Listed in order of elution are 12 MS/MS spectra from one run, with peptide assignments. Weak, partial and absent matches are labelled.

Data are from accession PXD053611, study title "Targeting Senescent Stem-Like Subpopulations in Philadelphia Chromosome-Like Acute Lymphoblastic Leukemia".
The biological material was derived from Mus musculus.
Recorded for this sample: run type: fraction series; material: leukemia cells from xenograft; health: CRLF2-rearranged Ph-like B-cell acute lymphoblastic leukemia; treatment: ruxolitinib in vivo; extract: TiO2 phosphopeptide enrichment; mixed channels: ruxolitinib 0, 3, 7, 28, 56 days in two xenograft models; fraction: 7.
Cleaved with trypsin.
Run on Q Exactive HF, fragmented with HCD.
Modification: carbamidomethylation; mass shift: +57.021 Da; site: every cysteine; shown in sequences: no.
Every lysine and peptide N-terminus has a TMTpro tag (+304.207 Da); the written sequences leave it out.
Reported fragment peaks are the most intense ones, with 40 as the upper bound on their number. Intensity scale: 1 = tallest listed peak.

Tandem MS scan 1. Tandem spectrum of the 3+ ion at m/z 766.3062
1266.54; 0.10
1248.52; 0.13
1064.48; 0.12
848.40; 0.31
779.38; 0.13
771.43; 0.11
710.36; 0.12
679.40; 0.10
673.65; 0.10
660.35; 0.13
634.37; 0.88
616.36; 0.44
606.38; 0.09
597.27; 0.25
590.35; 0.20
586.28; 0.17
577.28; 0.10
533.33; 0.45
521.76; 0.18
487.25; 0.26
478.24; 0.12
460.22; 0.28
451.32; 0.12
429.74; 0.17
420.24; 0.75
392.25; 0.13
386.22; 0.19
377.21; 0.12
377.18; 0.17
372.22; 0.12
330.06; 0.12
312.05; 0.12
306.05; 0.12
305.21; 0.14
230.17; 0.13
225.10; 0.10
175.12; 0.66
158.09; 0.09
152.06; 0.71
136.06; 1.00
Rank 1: DLTHSDS[Phospho]ESS[Phospho]LHM[Oxidation]SDR (0.60) / DLTHSDS[Phospho]ES[Phospho]SLHM[Oxidation]SDR (0.25)
The site of the modification is ambiguous.
Precursor neutral mass: 2295.897 Da
Explained peaks, assuming the first:
1266.54; 0.10 "n/a"
1248.52; 0.13 "n/a"
1064.48; 0.12 "n/a"
848.40; 0.31 "n/a"
779.38; 0.13 "n/a"
771.43; 0.11 "b4"
710.36; 0.12 "y6-CH4SO"
679.40; 0.10 "n/a"
673.65; 0.10 "n/a"
660.35; 0.13 "n/a"
634.37; 0.88 "b3"
616.36; 0.44 "b3-H2O"
606.38; 0.09 "a3"
597.27; 0.25 "y5-CH4SO"
590.35; 0.20 "n/a"
586.28; 0.17 "b8-H3PO4 2+"
577.28; 0.10 "n/a"
533.33; 0.45 "b2"
521.76; 0.18 "b7-H3PO4 2+"
487.25; 0.26 "b6 2+"
478.24; 0.12 "b6-H2O 2+"
460.22; 0.28 "y4-CH4SO"
451.32; 0.12 "n/a"
429.74; 0.17 "b5 2+"
420.24; 0.75 "b1"
392.25; 0.13 "a1"
386.22; 0.19 "b4 2+"
377.21; 0.12 "b4-H2O 2+"
377.18; 0.17 "y3"
372.22; 0.12 "n/a"
330.06; 0.12 "n/a"
312.05; 0.12 "n/a"
306.05; 0.12 "n/a"
305.21; 0.14 "cleaved tag"
230.17; 0.13 "n/a"
225.10; 0.10 "internal-HS"
175.12; 0.66 "y1"
158.09; 0.09 "y1-NH3"
152.06; 0.71 "n/a"
136.06; 1.00 "n/a"

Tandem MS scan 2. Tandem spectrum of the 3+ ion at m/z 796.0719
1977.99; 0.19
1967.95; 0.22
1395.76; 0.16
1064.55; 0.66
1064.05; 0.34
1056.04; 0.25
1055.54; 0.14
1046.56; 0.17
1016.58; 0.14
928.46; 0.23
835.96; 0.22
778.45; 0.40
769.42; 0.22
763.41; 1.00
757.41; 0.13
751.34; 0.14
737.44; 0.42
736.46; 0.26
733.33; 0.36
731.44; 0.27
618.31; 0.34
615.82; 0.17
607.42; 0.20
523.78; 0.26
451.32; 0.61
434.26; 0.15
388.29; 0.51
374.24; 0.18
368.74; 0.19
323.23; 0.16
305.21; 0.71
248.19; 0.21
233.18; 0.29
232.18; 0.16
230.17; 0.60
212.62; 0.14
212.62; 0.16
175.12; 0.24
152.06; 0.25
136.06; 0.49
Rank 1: S[Phospho]EDDKEEEERK (0.99)
Precursor neutral mass: 2385.194 Da
Explained peaks:
1977.99; 0.19 "n/a"
1967.95; 0.22 "n/a"
1395.76; 0.16 "n/a"
1064.55; 0.66 "n/a"
1064.05; 0.34 "n/a"
1056.04; 0.25 "n/a"
1055.54; 0.14 "n/a"
1046.56; 0.17 "n/a"
1016.58; 0.14 "n/a"
928.46; 0.23 "n/a"
835.96; 0.22 "y8 2+"
778.45; 0.40 "y7 2+"
769.42; 0.22 "n/a"
763.41; 1.00 "precursor-H3PO4 3+"
757.41; 0.13 "n/a"
751.34; 0.14 "n/a"
737.44; 0.42 "n/a"
736.46; 0.26 "y3"
733.33; 0.36 "b4-H3PO4"
731.44; 0.27 "n/a"
618.31; 0.34 "b3-H3PO4"
615.82; 0.17 "n/a"
607.42; 0.20 "y2"
523.78; 0.26 "n/a"
451.32; 0.61 "y1"
434.26; 0.15 "n/a"
388.29; 0.51 "n/a"
374.24; 0.18 "n/a"
368.74; 0.19 "y3 2+"
323.23; 0.16 "n/a"
305.21; 0.71 "cleaved tag"
248.19; 0.21 "n/a"
233.18; 0.29 "n/a"
232.18; 0.16 "n/a"
230.17; 0.60 "n/a"
212.62; 0.14 "n/a"
212.62; 0.16 "n/a"
175.12; 0.24 "n/a"
152.06; 0.25 "n/a"
136.06; 0.49 "n/a"

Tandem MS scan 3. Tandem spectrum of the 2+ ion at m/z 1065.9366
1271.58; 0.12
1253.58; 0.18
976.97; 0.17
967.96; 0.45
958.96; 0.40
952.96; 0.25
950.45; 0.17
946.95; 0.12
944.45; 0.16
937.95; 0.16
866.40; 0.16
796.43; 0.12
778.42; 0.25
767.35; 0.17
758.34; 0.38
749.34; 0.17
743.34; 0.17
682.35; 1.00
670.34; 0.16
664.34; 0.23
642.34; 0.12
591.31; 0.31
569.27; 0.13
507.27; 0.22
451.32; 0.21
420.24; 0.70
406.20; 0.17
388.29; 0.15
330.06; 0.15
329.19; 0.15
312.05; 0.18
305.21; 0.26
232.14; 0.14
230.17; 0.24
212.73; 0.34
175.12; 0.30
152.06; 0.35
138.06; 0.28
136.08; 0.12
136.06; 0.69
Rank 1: DSYS[Phospho]SSRS[Phospho]DLYSSGR (0.35) / DSYSS[Phospho]SRS[Phospho]DLYSSGR (0.25) / DSYSSS[Phospho]RS[Phospho]DLYSSGR (0.15) / DSYS[Phospho]SS[Phospho]RSDLYSSGR (0.05)
The site of the modification is ambiguous.
Precursor neutral mass: 2129.859 Da
Explained peaks, assuming the first:
1271.58; 0.12 "n/a"
1253.58; 0.18 "n/a"
976.97; 0.17 "n/a"
967.96; 0.45 "n/a"
958.96; 0.40 "n/a"
952.96; 0.25 "n/a"
950.45; 0.17 "n/a"
946.95; 0.12 "n/a"
944.45; 0.16 "n/a"
937.95; 0.16 "n/a"
866.40; 0.16 "y8-H3PO4"
796.43; 0.12 "n/a"
778.42; 0.25 "n/a"
767.35; 0.17 "n/a"
758.34; 0.38 "n/a"
749.34; 0.17 "n/a"
743.34; 0.17 "n/a"
682.35; 1.00 "y6"
670.34; 0.16 "b3"
664.34; 0.23 "y6-H2O"
642.34; 0.12 "a3"
591.31; 0.31 "n/a"
569.27; 0.13 "y5"
507.27; 0.22 "b2"
451.32; 0.21 "n/a"
420.24; 0.70 "b1"
406.20; 0.17 "y4"
388.29; 0.15 "n/a"
330.06; 0.15 "n/a"
329.19; 0.15 "n/a"
312.05; 0.18 "n/a"
305.21; 0.26 "cleaved tag"
232.14; 0.14 "y2"
230.17; 0.24 "n/a"
212.73; 0.34 "n/a"
175.12; 0.30 "y1"
152.06; 0.35 "n/a"
138.06; 0.28 "n/a"
136.08; 0.12 "immonium Y"
136.06; 0.69 "n/a"

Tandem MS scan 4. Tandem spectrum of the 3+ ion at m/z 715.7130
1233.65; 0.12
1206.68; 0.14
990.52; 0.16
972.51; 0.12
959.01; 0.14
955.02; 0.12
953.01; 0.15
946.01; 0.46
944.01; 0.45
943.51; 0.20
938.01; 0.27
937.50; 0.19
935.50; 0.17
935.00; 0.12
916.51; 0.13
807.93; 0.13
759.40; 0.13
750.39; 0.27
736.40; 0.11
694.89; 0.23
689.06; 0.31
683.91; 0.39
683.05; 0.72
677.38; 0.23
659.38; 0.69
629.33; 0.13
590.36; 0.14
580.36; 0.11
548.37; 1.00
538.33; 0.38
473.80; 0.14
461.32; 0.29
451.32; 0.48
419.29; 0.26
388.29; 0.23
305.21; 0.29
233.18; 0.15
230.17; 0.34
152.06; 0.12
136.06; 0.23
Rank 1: RES[Phospho]PSEERLEPK (0.95)
Precursor neutral mass: 2144.117 Da
Explained peaks:
1233.65; 0.12 "n/a"
1206.68; 0.14 "n/a"
990.52; 0.16 "n/a"
972.51; 0.12 "b6-H3PO4"
959.01; 0.14 "n/a"
955.02; 0.12 "n/a"
953.01; 0.15 "n/a"
946.01; 0.46 "n/a"
944.01; 0.45 "n/a"
943.51; 0.20 "n/a"
938.01; 0.27 "n/a"
937.50; 0.19 "n/a"
935.50; 0.17 "n/a"
935.00; 0.12 "n/a"
916.51; 0.13 "n/a"
807.93; 0.13 "n/a"
759.40; 0.13 "n/a"
750.39; 0.27 "b10-H3PO4 2+"
736.40; 0.11 "n/a"
694.89; 0.23 "y9 2+"
689.06; 0.31 "n/a"
683.91; 0.39 "n/a"
683.05; 0.72 "precursor-H3PO4 3+"
677.38; 0.23 "n/a"
659.38; 0.69 "b3-H3PO4"
629.33; 0.13 "b8-H3PO4 2+"
590.36; 0.14 "b2"
580.36; 0.11 "n/a"
548.37; 1.00 "y2"
538.33; 0.38 "y6 2+"
473.80; 0.14 "y5 2+"
461.32; 0.29 "b1"
451.32; 0.48 "y1"
419.29; 0.26 "n/a"
388.29; 0.23 "n/a"
305.21; 0.29 "cleaved tag"
233.18; 0.15 "n/a"
230.17; 0.34 "n/a"
152.06; 0.12 "n/a"
136.06; 0.23 "n/a"

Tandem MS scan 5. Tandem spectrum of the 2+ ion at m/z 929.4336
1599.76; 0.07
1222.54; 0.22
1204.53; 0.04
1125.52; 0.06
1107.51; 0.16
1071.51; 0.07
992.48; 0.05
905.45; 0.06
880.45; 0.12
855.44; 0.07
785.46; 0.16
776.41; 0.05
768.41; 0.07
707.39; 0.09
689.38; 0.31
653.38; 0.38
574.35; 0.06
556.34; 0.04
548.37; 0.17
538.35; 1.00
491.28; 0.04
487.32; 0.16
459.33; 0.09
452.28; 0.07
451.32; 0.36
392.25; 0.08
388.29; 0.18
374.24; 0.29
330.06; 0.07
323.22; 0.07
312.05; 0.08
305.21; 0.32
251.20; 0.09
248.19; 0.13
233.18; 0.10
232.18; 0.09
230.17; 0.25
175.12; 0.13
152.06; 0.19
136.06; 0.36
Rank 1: SLS[Phospho]DSESDDSK (0.55) / S[Phospho]LSDSESDDSK (0.40) / SLSDS[Phospho]ESDDSK (0.05)
The site of the modification is ambiguous.
Precursor neutral mass: 1856.853 Da
Explained peaks, assuming the first:
1599.76; 0.07 "n/a"
1222.54; 0.22 "b9-H3PO4"
1204.53; 0.04 "n/a"
1125.52; 0.06 "n/a"
1107.51; 0.16 "b8-H3PO4"
1071.51; 0.07 "y7"
992.48; 0.05 "b7-H3PO4"
905.45; 0.06 "b6-H3PO4"
880.45; 0.12 "precursor-H3PO4 2+"
855.44; 0.07 "y5"
785.46; 0.16 "n/a"
776.41; 0.05 "b5-H3PO4"
768.41; 0.07 "y4"
707.39; 0.09 "n/a"
689.38; 0.31 "b4-H3PO4"
653.38; 0.38 "y3"
574.35; 0.06 "b3-H3PO4"
556.34; 0.04 "n/a"
548.37; 0.17 "n/a"
538.35; 1.00 "y2"
491.28; 0.04 "n/a"
487.32; 0.16 "b2-H2O"
459.33; 0.09 "n/a"
452.28; 0.07 "n/a"
451.32; 0.36 "y1"
392.25; 0.08 "b1"
388.29; 0.18 "n/a"
374.24; 0.29 "n/a"
330.06; 0.07 "n/a"
323.22; 0.07 "n/a"
312.05; 0.08 "n/a"
305.21; 0.32 "cleaved tag"
251.20; 0.09 "n/a"
248.19; 0.13 "n/a"
233.18; 0.10 "n/a"
232.18; 0.09 "n/a"
230.17; 0.25 "n/a"
175.12; 0.13 "n/a"
152.06; 0.19 "n/a"
136.06; 0.36 "n/a"

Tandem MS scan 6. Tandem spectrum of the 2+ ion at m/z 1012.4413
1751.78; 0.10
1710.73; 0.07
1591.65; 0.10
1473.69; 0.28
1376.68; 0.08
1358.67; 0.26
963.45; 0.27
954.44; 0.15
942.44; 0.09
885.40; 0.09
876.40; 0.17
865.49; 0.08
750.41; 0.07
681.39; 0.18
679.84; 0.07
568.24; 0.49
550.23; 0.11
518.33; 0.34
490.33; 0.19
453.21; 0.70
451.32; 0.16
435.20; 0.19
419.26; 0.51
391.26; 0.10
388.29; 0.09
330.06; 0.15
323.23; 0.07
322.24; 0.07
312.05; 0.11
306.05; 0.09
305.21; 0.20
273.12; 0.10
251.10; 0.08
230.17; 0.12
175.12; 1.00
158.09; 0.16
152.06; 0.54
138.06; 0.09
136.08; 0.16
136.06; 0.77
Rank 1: NVYS[Phospho]SSRYDDYDR (0.35) / NVYSSS[Phospho]RYDDYDR (0.35) / NVYSS[Phospho]SRYDDYDR (0.30)
The site of the modification is ambiguous.
Precursor neutral mass: 2022.868 Da
Explained peaks, assuming the first:
1751.78; 0.10 "b12-H3PO4"
1710.73; 0.07 "n/a"
1591.65; 0.10 "n/a"
1473.69; 0.28 "b10-H3PO4"
1376.68; 0.08 "n/a"
1358.67; 0.26 "b9-H3PO4"
963.45; 0.27 "precursor-H3PO4 2+"
954.44; 0.15 "n/a"
942.44; 0.09 "n/a"
885.40; 0.09 "n/a"
876.40; 0.17 "b12-H3PO4 2+"
865.49; 0.08 "n/a"
750.41; 0.07 "b4-H3PO4"
681.39; 0.18 "b3"
679.84; 0.07 "b9-H3PO4 2+"
568.24; 0.49 "y4"
550.23; 0.11 "y4-H2O"
518.33; 0.34 "b2"
490.33; 0.19 "a2"
453.21; 0.70 "y3"
451.32; 0.16 "n/a"
435.20; 0.19 "y3-H2O"
419.26; 0.51 "b1"
391.26; 0.10 "a1"
388.29; 0.09 "n/a"
330.06; 0.15 "n/a"
323.23; 0.07 "n/a"
322.24; 0.07 "n/a"
312.05; 0.11 "n/a"
306.05; 0.09 "n/a"
305.21; 0.20 "cleaved tag"
273.12; 0.10 "y2-NH3"
251.10; 0.08 "n/a"
230.17; 0.12 "n/a"
175.12; 1.00 "y1"
158.09; 0.16 "y1-NH3"
152.06; 0.54 "n/a"
138.06; 0.09 "n/a"
136.08; 0.16 "immonium Y"
136.06; 0.77 "n/a"

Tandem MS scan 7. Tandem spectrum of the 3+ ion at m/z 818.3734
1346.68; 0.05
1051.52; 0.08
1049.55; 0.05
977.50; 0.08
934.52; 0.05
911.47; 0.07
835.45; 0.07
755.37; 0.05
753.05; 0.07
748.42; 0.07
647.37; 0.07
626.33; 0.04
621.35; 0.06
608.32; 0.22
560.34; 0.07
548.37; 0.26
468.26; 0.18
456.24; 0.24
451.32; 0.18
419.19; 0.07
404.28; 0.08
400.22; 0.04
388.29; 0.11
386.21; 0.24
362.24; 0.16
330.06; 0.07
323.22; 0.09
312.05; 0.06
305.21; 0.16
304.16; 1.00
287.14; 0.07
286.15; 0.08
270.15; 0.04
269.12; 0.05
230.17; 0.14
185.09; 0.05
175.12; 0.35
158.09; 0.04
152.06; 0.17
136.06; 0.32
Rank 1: GPTSTSVDS[Phospho]IDGT[Phospho]PVRDER (0.99)
Precursor neutral mass: 2452.098 Da
Explained peaks:
1346.68; 0.05 "b11-H3PO4"
1051.52; 0.08 "n/a"
1049.55; 0.05 "b8"
977.50; 0.08 "n/a"
934.52; 0.05 "b7"
911.47; 0.07 "y8-H3PO4"
835.45; 0.07 "b6"
755.37; 0.05 "n/a"
753.05; 0.07 "n/a"
748.42; 0.07 "b5"
647.37; 0.07 "b4"
626.33; 0.04 "n/a"
621.35; 0.06 "n/a"
608.32; 0.22 "n/a"
560.34; 0.07 "b3"
548.37; 0.26 "n/a"
468.26; 0.18 "internal-PVRD"
456.24; 0.24 "y8-H3PO4 2+"
451.32; 0.18 "n/a"
419.19; 0.07 "y3"
404.28; 0.08 "n/a"
400.22; 0.04 "n/a"
388.29; 0.11 "n/a"
386.21; 0.24 "y6 2+"
362.24; 0.16 "b1"
330.06; 0.07 "n/a"
323.22; 0.09 "n/a"
312.05; 0.06 "n/a"
305.21; 0.16 "cleaved tag"
304.16; 1.00 "y2"
287.14; 0.07 "y2-NH3"
286.15; 0.08 "y2-H2O"
270.15; 0.04 "n/a"
269.12; 0.05 "n/a"
230.17; 0.14 "n/a"
185.09; 0.05 "n/a"
175.12; 0.35 "y1"
158.09; 0.04 "y1-NH3"
152.06; 0.17 "n/a"
136.06; 0.32 "n/a"

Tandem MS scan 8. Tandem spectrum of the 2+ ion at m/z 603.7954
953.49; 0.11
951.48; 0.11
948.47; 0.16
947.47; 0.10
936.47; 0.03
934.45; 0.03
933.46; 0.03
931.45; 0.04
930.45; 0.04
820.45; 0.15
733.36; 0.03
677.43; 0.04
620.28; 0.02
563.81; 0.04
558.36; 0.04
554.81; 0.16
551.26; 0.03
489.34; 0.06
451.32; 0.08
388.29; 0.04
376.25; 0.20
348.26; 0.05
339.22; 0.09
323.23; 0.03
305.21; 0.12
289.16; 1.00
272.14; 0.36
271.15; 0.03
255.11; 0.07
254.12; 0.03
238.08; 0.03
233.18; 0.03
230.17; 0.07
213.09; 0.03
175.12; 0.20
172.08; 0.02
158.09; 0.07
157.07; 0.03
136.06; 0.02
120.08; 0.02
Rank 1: ALS[Phospho]FDNR (0.99)
Precursor neutral mass: 1205.576 Da
Explained peaks:
953.49; 0.11 "n/a"
951.48; 0.11 "n/a"
948.47; 0.16 "n/a"
947.47; 0.10 "n/a"
936.47; 0.03 "n/a"
934.45; 0.03 "n/a"
933.46; 0.03 "n/a"
931.45; 0.04 "n/a"
930.45; 0.04 "n/a"
820.45; 0.15 "b5-H3PO4"
733.36; 0.03 "y6-H3PO4"
677.43; 0.04 "n/a"
620.28; 0.02 "y5-H3PO4"
563.81; 0.04 "n/a"
558.36; 0.04 "b3-H3PO4"
554.81; 0.16 "precursor-H3PO4 2+"
551.26; 0.03 "y4"
489.34; 0.06 "b2"
451.32; 0.08 "n/a"
388.29; 0.04 "n/a"
376.25; 0.20 "b1"
348.26; 0.05 "a1"
339.22; 0.09 "n/a"
323.23; 0.03 "n/a"
305.21; 0.12 "cleaved tag"
289.16; 1.00 "y2"
272.14; 0.36 "y2-NH3"
271.15; 0.03 "y2-H2O"
255.11; 0.07 "n/a"
254.12; 0.03 "n/a"
238.08; 0.03 "n/a"
233.18; 0.03 "n/a"
230.17; 0.07 "n/a"
213.09; 0.03 "n/a"
175.12; 0.20 "y1"
172.08; 0.02 "n/a"
158.09; 0.07 "y1-NH3"
157.07; 0.03 "n/a"
136.06; 0.02 "n/a"
120.08; 0.02 "immonium F"

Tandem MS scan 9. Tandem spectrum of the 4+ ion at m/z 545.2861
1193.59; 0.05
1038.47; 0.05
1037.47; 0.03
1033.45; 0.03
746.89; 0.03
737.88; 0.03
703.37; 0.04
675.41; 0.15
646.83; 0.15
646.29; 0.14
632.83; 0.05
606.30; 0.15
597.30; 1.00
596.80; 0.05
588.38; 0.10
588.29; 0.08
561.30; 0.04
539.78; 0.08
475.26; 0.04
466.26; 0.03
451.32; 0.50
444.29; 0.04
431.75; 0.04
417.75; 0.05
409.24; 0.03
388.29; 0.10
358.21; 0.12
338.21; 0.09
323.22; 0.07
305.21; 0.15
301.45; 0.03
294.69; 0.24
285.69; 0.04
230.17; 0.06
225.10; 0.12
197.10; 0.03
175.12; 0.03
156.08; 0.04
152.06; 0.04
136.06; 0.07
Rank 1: RQGS[Phospho]FSEDVISHK (0.99)
Precursor neutral mass: 2177.115 Da
Explained peaks:
1193.59; 0.05 "b8-H3PO4"
1038.47; 0.05 "n/a"
1037.47; 0.03 "n/a"
1033.45; 0.03 "n/a"
746.89; 0.03 "b11-H3PO4 2+"
737.88; 0.03 "n/a"
703.37; 0.04 "b10-H3PO4 2+"
675.41; 0.15 "y3"
646.83; 0.15 "b9-H3PO4 2+"
646.29; 0.14 "b8 2+"
632.83; 0.05 "n/a"
606.30; 0.15 "n/a"
597.30; 1.00 "b8-H3PO4 2+"
596.80; 0.05 "n/a"
588.38; 0.10 "y2"
588.29; 0.08 "n/a"
561.30; 0.04 "n/a"
539.78; 0.08 "b7-H3PO4 2+"
475.26; 0.04 "b6-H3PO4 2+"
466.26; 0.03 "n/a"
451.32; 0.50 "y1"
444.29; 0.04 "y5 2+"
431.75; 0.04 "b5-H3PO4 2+"
417.75; 0.05 "n/a"
409.24; 0.03 "n/a"
388.29; 0.10 "n/a"
358.21; 0.12 "b4-H3PO4 2+"
338.21; 0.09 "y3 2+"
323.22; 0.07 "n/a"
305.21; 0.15 "cleaved tag"
301.45; 0.03 "n/a"
294.69; 0.24 "y2 2+"
285.69; 0.04 "n/a"
230.17; 0.06 "n/a"
225.10; 0.12 "internal-SH"
197.10; 0.03 "internal-SH-CO"
175.12; 0.03 "n/a"
156.08; 0.04 "n/a"
152.06; 0.04 "n/a"
136.06; 0.07 "n/a"

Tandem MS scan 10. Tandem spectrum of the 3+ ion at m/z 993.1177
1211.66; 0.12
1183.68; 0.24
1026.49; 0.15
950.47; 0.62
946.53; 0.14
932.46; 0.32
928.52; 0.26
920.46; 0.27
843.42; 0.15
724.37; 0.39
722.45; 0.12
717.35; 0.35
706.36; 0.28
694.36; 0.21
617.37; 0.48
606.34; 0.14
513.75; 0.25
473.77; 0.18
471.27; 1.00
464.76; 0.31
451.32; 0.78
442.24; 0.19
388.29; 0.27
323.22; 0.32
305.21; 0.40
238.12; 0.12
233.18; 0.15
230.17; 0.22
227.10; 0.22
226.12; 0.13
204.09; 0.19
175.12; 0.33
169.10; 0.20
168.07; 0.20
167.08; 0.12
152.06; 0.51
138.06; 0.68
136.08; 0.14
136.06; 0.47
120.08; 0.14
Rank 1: SRS[Phospho]PVDSPVPASM[Oxidation]FAPEPSS[Phospho]PGAAR (0.60) / SRS[Phospho]PVDSPVPASM[Oxidation]FAPEPS[Phospho]SPGAAR (0.15) / S[Phospho]RSPVDSPVPASM[Oxidation]FAPEPSS[Phospho]PGAAR (0.10)
The site of the modification is ambiguous.
Precursor neutral mass: 2976.331 Da
Explained peaks, assuming the first:
1211.66; 0.12 "b9-H3PO4"
1183.68; 0.24 "n/a"
1026.49; 0.15 "b6"
950.47; 0.62 "y10-H3PO4"
946.53; 0.14 "n/a"
932.46; 0.32 "n/a"
928.52; 0.26 "b6-H3PO4"
920.46; 0.27 "n/a"
843.42; 0.15 "n/a"
724.37; 0.39 "y8-H3PO4"
722.45; 0.12 "n/a"
717.35; 0.35 "n/a"
706.36; 0.28 "n/a"
694.36; 0.21 "n/a"
617.37; 0.48 "b3-H3PO4"
606.34; 0.14 "b9-H3PO4 2+"
513.75; 0.25 "b6 2+"
473.77; 0.18 "n/a"
471.27; 1.00 "y5"
464.76; 0.31 "b6-H3PO4 2+"
451.32; 0.78 "n/a"
442.24; 0.19 "n/a"
388.29; 0.27 "n/a"
323.22; 0.32 "n/a"
305.21; 0.40 "cleaved tag"
238.12; 0.12 "n/a"
233.18; 0.15 "n/a"
230.17; 0.22 "n/a"
227.10; 0.22 "n/a"
226.12; 0.13 "internal-PGA"
204.09; 0.19 "n/a"
175.12; 0.33 "y1"
169.10; 0.20 "n/a"
168.07; 0.20 "n/a"
167.08; 0.12 "n/a"
152.06; 0.51 "n/a"
138.06; 0.68 "n/a"
136.08; 0.14 "n/a"
136.06; 0.47 "n/a"
120.08; 0.14 "immonium F"

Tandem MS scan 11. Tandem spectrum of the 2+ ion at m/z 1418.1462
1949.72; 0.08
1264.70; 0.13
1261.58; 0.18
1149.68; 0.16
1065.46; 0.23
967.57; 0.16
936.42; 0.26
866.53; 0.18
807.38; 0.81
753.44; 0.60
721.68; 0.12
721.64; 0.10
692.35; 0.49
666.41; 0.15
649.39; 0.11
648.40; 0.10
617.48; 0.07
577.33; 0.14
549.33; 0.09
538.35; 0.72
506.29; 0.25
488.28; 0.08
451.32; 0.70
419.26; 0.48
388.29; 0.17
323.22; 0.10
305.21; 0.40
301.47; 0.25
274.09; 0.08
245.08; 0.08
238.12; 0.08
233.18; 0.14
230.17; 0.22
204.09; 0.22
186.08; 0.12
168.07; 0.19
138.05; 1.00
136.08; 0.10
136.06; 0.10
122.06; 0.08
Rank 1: NSADDEELT[Phospho]NDS[Phospho]LTLSQSK (0.98)
Precursor neutral mass: 2834.278 Da
Explained peaks:
1949.72; 0.08 "n/a"
1264.70; 0.13 "y9-H3PO4"
1261.58; 0.18 "b9-H3PO4"
1149.68; 0.16 "y8-H3PO4"
1065.46; 0.23 "b7"
967.57; 0.16 "y6"
936.42; 0.26 "b6"
866.53; 0.18 "y5"
807.38; 0.81 "b5"
753.44; 0.60 "y4"
721.68; 0.12 "n/a"
721.64; 0.10 "n/a"
692.35; 0.49 "b4"
666.41; 0.15 "y3"
649.39; 0.11 "y3-NH3"
648.40; 0.10 "y3-H2O"
617.48; 0.07 "n/a"
577.33; 0.14 "b3"
549.33; 0.09 "a3"
538.35; 0.72 "y2"
506.29; 0.25 "b2"
488.28; 0.08 "b2-H2O"
451.32; 0.70 "y1"
419.26; 0.48 "b1"
388.29; 0.17 "n/a"
323.22; 0.10 "n/a"
305.21; 0.40 "cleaved tag"
301.47; 0.25 "n/a"
274.09; 0.08 "n/a"
245.08; 0.08 "internal-DE"
238.12; 0.08 "n/a"
233.18; 0.14 "n/a"
230.17; 0.22 "n/a"
204.09; 0.22 "n/a"
186.08; 0.12 "n/a"
168.07; 0.19 "n/a"
138.05; 1.00 "n/a"
136.08; 0.10 "n/a"
136.06; 0.10 "n/a"
122.06; 0.08 "n/a"

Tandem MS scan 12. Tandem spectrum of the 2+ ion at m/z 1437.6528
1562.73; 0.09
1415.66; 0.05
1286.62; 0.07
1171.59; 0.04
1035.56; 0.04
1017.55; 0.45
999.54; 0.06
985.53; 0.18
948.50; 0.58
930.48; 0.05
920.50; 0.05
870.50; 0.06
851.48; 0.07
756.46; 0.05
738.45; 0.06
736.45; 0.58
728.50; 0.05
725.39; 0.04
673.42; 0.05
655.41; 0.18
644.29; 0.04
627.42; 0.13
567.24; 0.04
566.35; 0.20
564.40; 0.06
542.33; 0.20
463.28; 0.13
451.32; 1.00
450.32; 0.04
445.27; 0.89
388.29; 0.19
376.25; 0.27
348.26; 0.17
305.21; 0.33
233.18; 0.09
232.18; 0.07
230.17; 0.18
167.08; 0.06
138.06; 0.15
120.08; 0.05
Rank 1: AS[Phospho]PITNDGEDEFVPS[Phospho]DGLDK (0.75) / ASPIT[Phospho]NDGEDEFVPS[Phospho]DGLDK (0.20)
The site of the modification is ambiguous.
Precursor neutral mass: 2873.291 Da
Explained peaks, assuming the first:
1562.73; 0.09 "b12-H3PO4"
1415.66; 0.05 "b11-H3PO4"
1286.62; 0.07 "b10-H3PO4"
1171.59; 0.04 "b9-H3PO4"
1035.56; 0.04 "n/a"
1017.55; 0.45 "y7-H3PO4"
999.54; 0.06 "n/a"
985.53; 0.18 "b7-H3PO4"
948.50; 0.58 "n/a"
930.48; 0.05 "n/a"
920.50; 0.05 "y6-H3PO4"
870.50; 0.06 "b6-H3PO4"
851.48; 0.07 "y5"
756.46; 0.05 "b5-H3PO4"
738.45; 0.06 "n/a"
736.45; 0.58 "y4"
728.50; 0.05 "n/a"
725.39; 0.04 "n/a"
673.42; 0.05 "n/a"
655.41; 0.18 "b4-H3PO4"
644.29; 0.04 "n/a"
627.42; 0.13 "n/a"
567.24; 0.04 "n/a"
566.35; 0.20 "y2"
564.40; 0.06 "n/a"
542.33; 0.20 "b3-H3PO4"
463.28; 0.13 "n/a"
451.32; 1.00 "y1"
450.32; 0.04 "n/a"
445.27; 0.89 "b2-H3PO4"
388.29; 0.19 "n/a"
376.25; 0.27 "b1"
348.26; 0.17 "a1"
305.21; 0.33 "cleaved tag"
233.18; 0.09 "n/a"
232.18; 0.07 "n/a"
230.17; 0.18 "n/a"
167.08; 0.06 "n/a"
138.06; 0.15 "n/a"
120.08; 0.05 "immonium F"